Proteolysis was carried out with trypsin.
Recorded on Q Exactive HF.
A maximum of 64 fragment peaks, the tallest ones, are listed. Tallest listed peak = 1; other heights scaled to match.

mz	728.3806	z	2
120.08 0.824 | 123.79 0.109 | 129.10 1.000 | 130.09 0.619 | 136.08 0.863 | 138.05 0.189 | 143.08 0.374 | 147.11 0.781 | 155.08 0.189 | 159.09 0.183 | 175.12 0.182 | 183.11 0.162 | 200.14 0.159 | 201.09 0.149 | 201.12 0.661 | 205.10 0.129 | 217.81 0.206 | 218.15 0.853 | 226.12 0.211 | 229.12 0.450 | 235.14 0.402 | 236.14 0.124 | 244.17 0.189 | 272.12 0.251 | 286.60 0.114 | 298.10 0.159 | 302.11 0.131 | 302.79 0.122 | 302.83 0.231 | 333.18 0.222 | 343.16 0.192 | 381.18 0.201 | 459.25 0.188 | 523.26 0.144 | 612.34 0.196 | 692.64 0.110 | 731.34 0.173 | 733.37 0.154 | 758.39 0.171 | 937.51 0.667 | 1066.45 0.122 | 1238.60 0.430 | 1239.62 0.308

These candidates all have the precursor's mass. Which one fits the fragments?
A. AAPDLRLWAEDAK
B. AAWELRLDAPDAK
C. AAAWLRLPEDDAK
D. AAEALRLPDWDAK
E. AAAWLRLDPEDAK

D = AAEALRLPDWDAK. Matched b and y ions stand at 5 for A, 5 for B, 5 for C, 10 for D and 5 for E.

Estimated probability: 99%
Ion assignments: {"y1": 147.11, "y2": 218.15, "y3": 333.18, "y6": 731.34, "b2": 143.08, "b3": 272.12, "b4": 343.16, "b6": 612.34, "b9": 937.51, "b11": 1238.60, "y1-H2O": 129.10, "y1-NH3": 130.09, "y2-H2O": 200.14, "y2-NH3": 201.12, "int AE": 201.09, "int DW": 302.11, "immonium W": 159.09}